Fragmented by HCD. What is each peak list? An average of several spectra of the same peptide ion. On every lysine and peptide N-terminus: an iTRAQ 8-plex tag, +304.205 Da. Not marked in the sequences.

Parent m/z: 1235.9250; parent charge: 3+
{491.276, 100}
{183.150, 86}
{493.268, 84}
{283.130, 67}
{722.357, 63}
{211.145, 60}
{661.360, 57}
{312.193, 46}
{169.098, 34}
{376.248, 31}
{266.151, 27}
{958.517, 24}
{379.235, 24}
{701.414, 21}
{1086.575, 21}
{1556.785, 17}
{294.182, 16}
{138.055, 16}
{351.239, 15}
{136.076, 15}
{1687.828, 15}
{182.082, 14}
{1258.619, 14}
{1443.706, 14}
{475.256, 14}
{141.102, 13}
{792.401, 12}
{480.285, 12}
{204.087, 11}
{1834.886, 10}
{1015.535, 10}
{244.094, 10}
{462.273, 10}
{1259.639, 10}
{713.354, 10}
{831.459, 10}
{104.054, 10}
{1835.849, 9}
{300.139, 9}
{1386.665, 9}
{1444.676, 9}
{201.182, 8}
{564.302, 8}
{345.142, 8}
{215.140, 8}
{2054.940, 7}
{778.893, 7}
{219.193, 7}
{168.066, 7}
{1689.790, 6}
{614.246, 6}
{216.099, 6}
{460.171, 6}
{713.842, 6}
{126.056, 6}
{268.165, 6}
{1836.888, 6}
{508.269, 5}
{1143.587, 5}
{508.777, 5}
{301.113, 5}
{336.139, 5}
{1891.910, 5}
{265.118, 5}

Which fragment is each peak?
182.082 = y1, 283.130 = y2, 493.268 = y4, 564.302 = y5, 661.360 = y6, 376.248 = b1, 491.276 = b2, 701.414 = b4, 958.517 = b6, 1015.535 = b7, 1086.575 = b8, 1143.587 = b9, 1258.619 = b10, 1386.665 = b11, 1443.706 = b12, 1556.785 = b13, 1687.828 = b14, 1834.886 = b15, 1891.910 = b16, 2054.940 = b17, 265.118 = y2-H2O, 475.256 = y4-H2O, 141.102 = PA-CO internal, 169.098 = PA internal, 183.150 = PL-CO internal, 211.145 = PL internal, 215.140 = IT internal, 216.099 = TN internal, 244.094 = DQ internal, 266.151 = PAP internal, 294.182 = PIT-H2O internal, 301.113 = GDQ internal, 312.193 = PIT internal, 336.139 = MFG internal, 345.142 = TNE internal, 379.235 = PAPI internal, 460.171 = NETD internal, 480.285 = PAPIT internal, 104.054 = imm. M, 136.076 = imm. Y, 1259.639 = b10 isotope

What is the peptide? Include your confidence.
- ADPLEQGAGDQGLMFGYATNETDVLM(+15.99)PAPITY: 90%
- ADPLEQGAGDQGLM(+15.99)FGYATNETDVLMPAPITY: 10%
The peaks do not settle the modification site.

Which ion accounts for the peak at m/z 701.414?
The identity of the m/z 701.414 peak is b4: the first 4 residues (ADPL), charge 1+.